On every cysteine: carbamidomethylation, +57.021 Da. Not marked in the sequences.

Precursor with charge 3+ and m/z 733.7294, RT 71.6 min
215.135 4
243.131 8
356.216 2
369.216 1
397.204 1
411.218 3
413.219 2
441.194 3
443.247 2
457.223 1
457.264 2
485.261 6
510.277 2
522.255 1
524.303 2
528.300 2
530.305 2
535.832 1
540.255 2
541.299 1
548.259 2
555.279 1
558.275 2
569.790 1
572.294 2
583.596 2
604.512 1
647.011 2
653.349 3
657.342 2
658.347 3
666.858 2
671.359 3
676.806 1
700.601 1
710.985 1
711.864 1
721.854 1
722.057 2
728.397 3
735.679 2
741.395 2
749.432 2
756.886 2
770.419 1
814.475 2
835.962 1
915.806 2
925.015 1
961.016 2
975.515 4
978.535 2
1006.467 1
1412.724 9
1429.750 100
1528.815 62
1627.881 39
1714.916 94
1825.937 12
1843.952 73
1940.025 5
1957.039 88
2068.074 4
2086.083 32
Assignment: IELESVVPNSRPETFINVR
Estimated confidence: 99%
Elemental formula: C97H159N27O31; Theoretical neutral mass: 2198.1695 Da; Source protein: Complement component c3b, tandem duplicate 2 (LOC116065646, A0A8C9XMR8); Position in protein: 1080-1098; Neutral mass: 2198.166 Da; Order not fixed by the main ion series: N9-R11, P12-E13, T14-R19
Ions assigned:
a2: 215.135
b2: 243.131
b3: 356.216
a4: 457.264
b4: 485.261
b5: 572.294
b6-H2O: 653.349
y11-NH3²⁺: 658.347
y11²⁺: 666.858
b6: 671.359
y6: 749.432
b7: 770.419
y8: 975.515
y12-NH3: 1412.724
y12: 1429.750
y13: 1528.815
y14: 1627.881
y15: 1714.916
y16-H2O: 1825.937
y16: 1843.952
y17-NH3: 1940.025
y17: 1957.039
y18-H2O: 2068.074
y18: 2086.083

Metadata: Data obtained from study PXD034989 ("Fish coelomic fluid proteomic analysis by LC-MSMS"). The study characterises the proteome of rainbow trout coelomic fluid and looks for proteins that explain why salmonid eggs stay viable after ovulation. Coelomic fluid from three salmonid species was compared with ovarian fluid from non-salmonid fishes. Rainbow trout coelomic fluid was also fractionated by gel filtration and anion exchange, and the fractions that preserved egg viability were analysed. Digested with trypsin. The spectra were recorded on timsTOF Pro.